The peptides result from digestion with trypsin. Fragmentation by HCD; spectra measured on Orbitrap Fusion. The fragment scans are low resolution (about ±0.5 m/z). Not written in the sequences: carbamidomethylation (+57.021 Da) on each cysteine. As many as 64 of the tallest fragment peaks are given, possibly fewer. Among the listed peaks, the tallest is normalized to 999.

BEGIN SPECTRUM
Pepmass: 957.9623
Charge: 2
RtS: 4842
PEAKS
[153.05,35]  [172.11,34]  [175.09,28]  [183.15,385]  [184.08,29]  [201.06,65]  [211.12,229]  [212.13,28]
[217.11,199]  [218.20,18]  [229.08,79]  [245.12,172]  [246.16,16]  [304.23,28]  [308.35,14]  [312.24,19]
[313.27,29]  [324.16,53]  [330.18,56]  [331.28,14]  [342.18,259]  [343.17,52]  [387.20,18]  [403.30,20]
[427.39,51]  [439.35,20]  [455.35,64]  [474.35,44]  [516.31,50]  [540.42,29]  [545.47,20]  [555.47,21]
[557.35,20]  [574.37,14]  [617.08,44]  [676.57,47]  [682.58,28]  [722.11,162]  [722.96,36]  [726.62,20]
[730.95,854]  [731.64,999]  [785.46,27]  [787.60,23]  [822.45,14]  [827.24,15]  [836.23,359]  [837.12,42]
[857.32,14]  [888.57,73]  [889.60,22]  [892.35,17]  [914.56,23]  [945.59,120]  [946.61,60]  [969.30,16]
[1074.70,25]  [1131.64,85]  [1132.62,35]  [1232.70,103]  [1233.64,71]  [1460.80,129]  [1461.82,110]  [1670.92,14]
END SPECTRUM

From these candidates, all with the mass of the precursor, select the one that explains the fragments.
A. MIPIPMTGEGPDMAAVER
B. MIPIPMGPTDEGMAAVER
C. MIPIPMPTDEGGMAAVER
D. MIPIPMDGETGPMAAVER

A fits best.

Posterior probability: 99%
Peaks accounted for: 730.95 [y14++], 836.23 [y16++], 342.18 [b3+], 217.11 [a2+], 245.12 [b2+], 722.11 [y14-H2O++], 1460.80 [y14+], 945.59 [y9+], 1461.82 [y14+ M+1], 1232.70 [y12+], 1131.64 [y11+], 888.57 [y8+], 1233.64 [y12+ M+1], 455.35 [b4+], 946.61 [y9+ M+1], 324.16 [b3-H2O+], 427.39 [a4+], 676.57 [y6+], 617.08 [y12++], 474.35 [y4+], 1132.62 [y11+ M+1], 304.23 [y2+], 682.58 [y13++], 1074.70 [y10+], 787.60 [y15++], 889.60 [y8+ M+1], 557.35 [y11-H2O++], 403.30 [y3+], 545.47 [y5+], 1670.92 [y16+]